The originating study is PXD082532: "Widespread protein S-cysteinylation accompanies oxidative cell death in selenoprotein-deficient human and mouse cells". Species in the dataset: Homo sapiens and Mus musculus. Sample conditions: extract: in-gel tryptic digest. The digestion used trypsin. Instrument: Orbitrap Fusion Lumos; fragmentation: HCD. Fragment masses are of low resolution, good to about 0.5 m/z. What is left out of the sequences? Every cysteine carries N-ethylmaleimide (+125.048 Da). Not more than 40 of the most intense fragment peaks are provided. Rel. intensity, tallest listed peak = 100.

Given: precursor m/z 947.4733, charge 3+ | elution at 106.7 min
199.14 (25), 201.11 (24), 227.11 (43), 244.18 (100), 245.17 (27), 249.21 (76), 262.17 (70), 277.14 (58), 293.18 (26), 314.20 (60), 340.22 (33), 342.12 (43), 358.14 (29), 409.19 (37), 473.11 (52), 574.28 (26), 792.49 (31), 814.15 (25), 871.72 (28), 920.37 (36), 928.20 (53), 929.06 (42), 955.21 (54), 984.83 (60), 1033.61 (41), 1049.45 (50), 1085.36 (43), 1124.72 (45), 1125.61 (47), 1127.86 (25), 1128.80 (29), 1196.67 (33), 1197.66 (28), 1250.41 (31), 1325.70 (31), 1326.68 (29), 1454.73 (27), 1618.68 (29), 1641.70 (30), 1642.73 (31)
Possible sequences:
  ICEDSAEILDSDVLDRPLNIM(ox)IPK 0.90
Modified residues: oxidation on M21
Mass error: -0.1 ppm
Bonds covered: 9 of 23
Identified fragments: [(244.18, "y2"), (1325.70, "y11"), (814.15, "y14^2"), (871.72, "y15^2"), (928.20, "y16^2"), (984.83, "y17^2"), (1049.45, "y18^2"), (1127.86, "y20^2"), (1250.41, "y22^2"), (342.12, "b2"), (314.20, "a2"), (1326.68, "y11 iso1")]